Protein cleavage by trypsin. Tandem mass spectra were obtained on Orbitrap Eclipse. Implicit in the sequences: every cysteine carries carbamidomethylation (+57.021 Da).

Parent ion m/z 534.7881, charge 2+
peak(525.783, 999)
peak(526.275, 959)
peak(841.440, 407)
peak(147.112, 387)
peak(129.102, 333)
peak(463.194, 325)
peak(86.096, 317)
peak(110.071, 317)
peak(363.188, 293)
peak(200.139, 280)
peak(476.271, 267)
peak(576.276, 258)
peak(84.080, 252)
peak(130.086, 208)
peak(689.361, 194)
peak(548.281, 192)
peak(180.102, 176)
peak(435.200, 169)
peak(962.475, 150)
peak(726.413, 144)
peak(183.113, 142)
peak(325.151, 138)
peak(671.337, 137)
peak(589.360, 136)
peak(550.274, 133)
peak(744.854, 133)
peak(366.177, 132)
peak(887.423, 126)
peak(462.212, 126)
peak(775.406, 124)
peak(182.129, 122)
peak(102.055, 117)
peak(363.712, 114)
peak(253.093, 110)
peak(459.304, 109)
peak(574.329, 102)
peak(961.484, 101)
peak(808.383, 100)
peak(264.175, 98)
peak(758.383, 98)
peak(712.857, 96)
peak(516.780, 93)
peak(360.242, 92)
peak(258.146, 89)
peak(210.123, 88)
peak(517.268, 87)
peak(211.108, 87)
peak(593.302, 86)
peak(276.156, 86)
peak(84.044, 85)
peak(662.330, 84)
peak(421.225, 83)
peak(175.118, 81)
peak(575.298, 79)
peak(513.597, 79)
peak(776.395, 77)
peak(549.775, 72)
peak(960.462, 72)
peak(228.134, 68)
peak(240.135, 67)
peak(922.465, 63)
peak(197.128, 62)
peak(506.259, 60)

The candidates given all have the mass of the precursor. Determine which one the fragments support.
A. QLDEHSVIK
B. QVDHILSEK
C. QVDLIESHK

QVDHILSEK, choice B. b and y ions matched: 2 for A, 12 for B and 7 for C.

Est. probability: 99%
Explained peaks:
y1	147.11
y2	276.16
y3	363.19
y4	476.27
y5	589.36
y6	726.41
y6(2+)	363.71
y7	841.44
y7(2+)	421.23
b2	228.13
b5	593.30
b8	922.47
y1-H2O	129.10
y1-NH3	130.09
y2-H2O	258.15
b2-H2O	210.12
b2-NH3	211.11
b3-H2O	325.15
b4-H2O	462.21
b4-NH3	463.19
b5-H2O	575.30
b5-NH3	576.28
b6-NH3	689.36
b7-H2O	775.41
b7-NH3	776.40
a2	200.14
prec-H2O(2+)	525.78
prec-NH3(2+)	526.28
internal DH	253.09
internal DHI	366.18
imm E-H2O	84.04
imm K-NH3	84.08
imm L/I	86.10
imm E	102.06
imm H	110.07